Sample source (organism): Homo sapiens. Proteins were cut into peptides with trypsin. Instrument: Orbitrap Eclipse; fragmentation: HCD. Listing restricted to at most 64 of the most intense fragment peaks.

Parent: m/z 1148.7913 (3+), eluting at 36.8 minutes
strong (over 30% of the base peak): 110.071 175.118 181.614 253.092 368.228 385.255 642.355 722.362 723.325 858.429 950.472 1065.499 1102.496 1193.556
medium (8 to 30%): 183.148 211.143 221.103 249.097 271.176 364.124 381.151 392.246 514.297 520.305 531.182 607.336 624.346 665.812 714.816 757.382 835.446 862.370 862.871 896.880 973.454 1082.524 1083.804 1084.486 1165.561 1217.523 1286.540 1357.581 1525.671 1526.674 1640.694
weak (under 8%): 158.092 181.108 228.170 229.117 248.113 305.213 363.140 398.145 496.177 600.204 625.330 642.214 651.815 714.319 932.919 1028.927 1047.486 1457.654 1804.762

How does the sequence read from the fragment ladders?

The precursor, m/z 1148.7913 with charge state 3+, has neutral mass 3443.352 Da.

y ions, from the C-terminus, starting at water plus a proton (19.018):
y1 175.118: +156.100 = R
y3 385.255: +210.137 = a gap, perhaps L/I + P
y4 514.297: +129.042 = E
y5 642.355: +128.058 = Q
y6 757.382: +115.027 = D
y7 858.429: +101.047 = T
y8 973.454: +115.025 = D
y9 1102.496: +129.042 = E
y10 1217.523: +115.027 = D
What is left from the last y ion to MH+: 2226.84 = a gap that this step does not resolve

b ladder, starting at 1.007 for a proton, read from the N-terminus:
b1 392.246: +391.239 = S with the terminal +304.21
b2 520.305: +128.059 = Q
b3 607.336: +87.031 = S
b4 722.362: +115.026 = D
b5 835.446: +113.084 = L/I
b6 950.472: +115.026 = D
b7 1065.499: +115.027 = D
b8 1193.556: +128.057 = Q

Between the cleavages of b 1193.556 and y 1217.523, by the precursor mass: 1034.29 = a gap that this step does not resolve

So far the sequence reads [+304.2071]-SQSDLDDQ[gap 1034.29]DEDTDQE[gap 210.137]R, with masses in place of the unread parts. Any L could be I.

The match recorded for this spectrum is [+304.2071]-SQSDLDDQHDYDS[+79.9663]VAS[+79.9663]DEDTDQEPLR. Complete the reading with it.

HDYDS[+79.9663]VAS[+79.9663] weighs 1034.278, for the gap of 1034.29.
PL weighs 210.137, for the gap of 210.137.
Whole peptide: calculated 3443.352 Da, measured 3443.352.

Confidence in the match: 0.99
Labelled peaks:
* 642.36 = y(5)
* 385.26 = y(3)
* 722.36 = b(4)
* 1065.50 = b(7)
* 110.07 = Imm-H
* 858.43 = y(7)
* 723.33 = b(10)^2
* 368.23 = y(3)-NH3
* 1193.56 = b(8)
* 175.12 = y(1)
* 950.47 = b(6)
* 253.09 = int HD
* 1102.50 = y(9)
* 1357.58 = y(12)-H3PO4
* 392.25 = b(1)
* 520.31 = b(2)
* 862.87 = b(12)^2 iso1
* 1286.54 = y(11)-H3PO4
* 896.88 = b(13)-H3PO4^2
* 1084.49 = y(9)-H2O
* 973.45 = y(8)
* 835.45 = b(5)
* 183.15 = int PL-CO
* 607.34 = b(3)
* 862.37 = b(12)^2
* 531.18 = int HDYD
* 624.35 = y(5)-H2O
* 381.15 = int DQH
* 714.82 = b(10)-NH3^2
* 665.81 = b(9)^2
* 514.30 = y(4)
* 211.14 = int PL
* 271.18 = y(2)-NH3
* 1217.52 = y(10)
* 757.38 = y(6)
* 1165.56 = a(8)
* 625.33 = y(5)-NH3
* 496.18 = int DDQH
* 714.32 = b(10)-H2O^2
* 229.12 = int DL
* 305.21 = whole tag
* 158.09 = y(1)-NH3
* 1047.49 = b(7)-H2O